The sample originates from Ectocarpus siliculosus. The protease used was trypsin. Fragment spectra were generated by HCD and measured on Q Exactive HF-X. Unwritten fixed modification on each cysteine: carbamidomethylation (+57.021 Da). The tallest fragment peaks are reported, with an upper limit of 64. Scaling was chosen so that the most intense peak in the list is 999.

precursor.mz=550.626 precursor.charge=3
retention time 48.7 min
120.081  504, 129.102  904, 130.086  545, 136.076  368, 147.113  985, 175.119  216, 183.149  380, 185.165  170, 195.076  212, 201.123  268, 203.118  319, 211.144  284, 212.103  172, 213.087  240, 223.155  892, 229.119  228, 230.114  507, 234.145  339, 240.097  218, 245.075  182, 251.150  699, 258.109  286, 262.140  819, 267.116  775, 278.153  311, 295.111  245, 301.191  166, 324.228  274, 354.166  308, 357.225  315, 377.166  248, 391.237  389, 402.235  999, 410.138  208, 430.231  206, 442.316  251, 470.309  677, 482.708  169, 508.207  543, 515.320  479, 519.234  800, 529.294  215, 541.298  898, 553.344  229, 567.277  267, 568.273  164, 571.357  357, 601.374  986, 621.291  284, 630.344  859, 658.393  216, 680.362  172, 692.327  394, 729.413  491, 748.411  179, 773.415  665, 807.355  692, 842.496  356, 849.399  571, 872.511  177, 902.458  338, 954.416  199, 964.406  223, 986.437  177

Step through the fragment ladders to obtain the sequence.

Precursor: m/z 550.626; charge: 3+; neutral mass: 1648.856 Da.

Here is the y series, read from the C-terminus and starting from water plus a proton (19.018):
y1 147.113: +128.095 = K
y2 278.153: +131.040 = M
y3 391.237: +113.084 = L/I
y5 601.374: +210.137 = possibly L/I + P
y6 748.411: +147.037 = M(+15.99)
Delta mass, final y ion to intact peptide (MH+): 901.45 = a gap of unknown composition

Series: b; read from: N-terminus; start: a proton (1.007):
b(n) 357.225: +356.218 = a gap of unknown composition
b(n) 470.309: +113.084 = L/I
b(n) 571.357: +101.048 = T
b(n) 658.393: +87.036 = S
b(n) 773.415: +115.022 = D
b(n) 902.458: +129.043 = E

So far the sequence reads <356.218>LTSDEM[Oxidation]<210.137>LMK, with masses in place of the unread parts. Each L may be isoleucine.

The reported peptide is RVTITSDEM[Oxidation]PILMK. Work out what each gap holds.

RVT accounts for the 356.218 gap (calc. 356.217).
PI accounts for the 210.137 gap (calc. 210.137).
Its calculated mass is 1648.853 Da, and the precursor gives 1648.856.

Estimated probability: 0.99
Peak identities: 147.113 = y1, 278.153 = y2, 391.237 = y3, 601.374 = y5, 301.191 = y5++, 748.411 = y6, 357.225 = b3, 470.309 = b4, 571.357 = b5, 658.393 = b6, 773.415 = b7, 902.458 = b8, 129.102 = y1-H2O, 130.086 = y1-NH3, 120.081 = b2-NH3++, 553.344 = b5-H2O, 442.316 = a4, 529.294 = precursor-CH4SO+++, 324.228 = internal-PIL
Probable co-eluting peptide: M[Oxidation]FDAIMDDK [z=2] - 262.140 = y2, 295.111 = b2, 377.166 = y3, 410.138 = b3, 508.207 = y4, 621.291 = y5, 692.327 = y6, 807.355 = y7